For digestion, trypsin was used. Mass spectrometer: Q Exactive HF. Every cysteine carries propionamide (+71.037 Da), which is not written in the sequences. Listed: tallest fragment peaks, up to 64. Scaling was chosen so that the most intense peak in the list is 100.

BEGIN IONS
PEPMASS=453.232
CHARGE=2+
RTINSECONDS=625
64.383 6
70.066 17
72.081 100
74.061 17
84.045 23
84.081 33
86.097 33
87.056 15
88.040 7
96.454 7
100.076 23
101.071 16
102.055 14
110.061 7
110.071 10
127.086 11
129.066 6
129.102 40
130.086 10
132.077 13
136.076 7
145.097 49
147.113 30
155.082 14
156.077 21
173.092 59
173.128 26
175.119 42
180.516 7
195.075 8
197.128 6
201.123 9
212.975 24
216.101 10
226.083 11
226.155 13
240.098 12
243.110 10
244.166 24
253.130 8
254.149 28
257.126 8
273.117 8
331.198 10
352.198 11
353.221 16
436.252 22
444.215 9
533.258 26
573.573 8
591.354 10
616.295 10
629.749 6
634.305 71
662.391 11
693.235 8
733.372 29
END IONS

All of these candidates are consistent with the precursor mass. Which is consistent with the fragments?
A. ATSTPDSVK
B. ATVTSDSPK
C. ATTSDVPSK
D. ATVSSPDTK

(B)

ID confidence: very strong, 99%
Ions assigned:
immonium P: 70.066
immonium V: 72.081
immonium T: 74.061
immonium K-NH3: 84.081
immonium D: 88.040
y1-H2O: 129.102
y1-NH3: 130.086
a2: 145.097
y1: 147.113
b2-H2O: 155.082
b2: 173.092
internal TV-CO: 173.128
internal TV: 201.123
y2-H2O: 226.155
y2: 244.166
b3-H2O: 254.149
y3: 331.198
y5: 533.258
y6-H2O: 616.295
y6: 634.305
y7: 733.372